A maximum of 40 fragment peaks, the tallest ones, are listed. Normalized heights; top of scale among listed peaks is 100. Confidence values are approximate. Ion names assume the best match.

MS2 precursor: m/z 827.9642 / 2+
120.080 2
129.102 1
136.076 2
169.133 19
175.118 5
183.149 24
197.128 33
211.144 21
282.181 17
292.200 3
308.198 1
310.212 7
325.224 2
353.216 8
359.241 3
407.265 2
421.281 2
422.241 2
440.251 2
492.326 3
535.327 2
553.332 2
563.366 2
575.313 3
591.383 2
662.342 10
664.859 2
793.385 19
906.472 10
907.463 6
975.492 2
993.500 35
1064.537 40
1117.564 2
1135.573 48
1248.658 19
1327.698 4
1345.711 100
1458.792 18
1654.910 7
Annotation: 169.133 [a2], 175.118 [y1], 183.149 [internal-PL-CO], 197.128 [b2], 211.144 [internal-PL], 282.181 [internal-PLA], 292.200 [b3-H2O], 308.198 [internal-PLP], 310.212 [b3], 353.216 [internal-PLAA], 359.241 [y3], 407.265 [b4], 421.281 [internal-PLPL], 440.251 [internal-PLAAS], 553.332 [internal-PLAASL], 575.313 [y5], 591.383 [b6], 662.342 [y6], 793.385 [y7], 906.472 [y8], 975.492 [y9-H2O], 993.500 [y9], 1064.537 [y10], 1117.564 [y11-H2O], 1135.573 [y11], 1248.658 [y12], 1327.698 [y13-H2O], 1345.711 [y13], 1458.792 [y14], 1654.910 [precursor]
What it could be:
  VPLPLAASLMSSELAR, secure, 99%
Monoisotopic mass: 1653.9124 Da; Error: +0.9 ppm; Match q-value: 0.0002; Precursor neutral mass: 1653.914 Da; Residues the ladder does not order: V1-P2, S12-E13, L14-A15

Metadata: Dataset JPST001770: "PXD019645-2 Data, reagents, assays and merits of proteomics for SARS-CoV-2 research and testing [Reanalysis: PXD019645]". The proteins were cleaved with trypsin. Recorded on Orbitrap Fusion Lumos.